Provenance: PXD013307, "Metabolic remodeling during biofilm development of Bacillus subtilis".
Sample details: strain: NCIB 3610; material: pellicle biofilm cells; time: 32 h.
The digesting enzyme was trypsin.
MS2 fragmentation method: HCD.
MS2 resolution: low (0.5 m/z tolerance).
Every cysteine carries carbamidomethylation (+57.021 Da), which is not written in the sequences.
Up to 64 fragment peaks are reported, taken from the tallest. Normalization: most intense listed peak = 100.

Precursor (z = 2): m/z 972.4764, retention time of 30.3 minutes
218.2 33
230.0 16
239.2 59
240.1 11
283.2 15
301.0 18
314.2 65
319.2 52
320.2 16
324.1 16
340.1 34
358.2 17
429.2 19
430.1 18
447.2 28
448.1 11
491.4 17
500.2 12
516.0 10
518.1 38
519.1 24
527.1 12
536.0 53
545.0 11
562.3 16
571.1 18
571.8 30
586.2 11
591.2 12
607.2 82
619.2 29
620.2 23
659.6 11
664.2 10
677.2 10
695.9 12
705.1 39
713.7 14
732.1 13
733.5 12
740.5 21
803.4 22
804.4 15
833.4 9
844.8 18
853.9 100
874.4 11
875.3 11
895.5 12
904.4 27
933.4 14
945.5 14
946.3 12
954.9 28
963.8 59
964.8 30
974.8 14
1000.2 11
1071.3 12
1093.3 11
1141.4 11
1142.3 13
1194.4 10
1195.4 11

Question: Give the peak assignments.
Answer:
ion	m/z
y17²⁺	853.9
b2	239.2
p-H2O²⁺	963.8
b10²⁺	536.0
y3	319.2
y5	518.1
y2	218.2
y6	619.2
y4	447.2
y8	803.4
b3-H2O	358.2
y10	945.5
y5-H2O or b9²⁺	500.2
b6	591.2
y9	874.4
y4 isotope	448.1
b11	1141.4
b12-H2O	1194.4

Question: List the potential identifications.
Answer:
- HTHGTGCTFAAALTAQTAK (confident, 99%)

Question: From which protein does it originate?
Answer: Hydroxymethylpyrimidine/phosphomethylpyrimidine kinase (thiD, O31620), residues 207 to 225.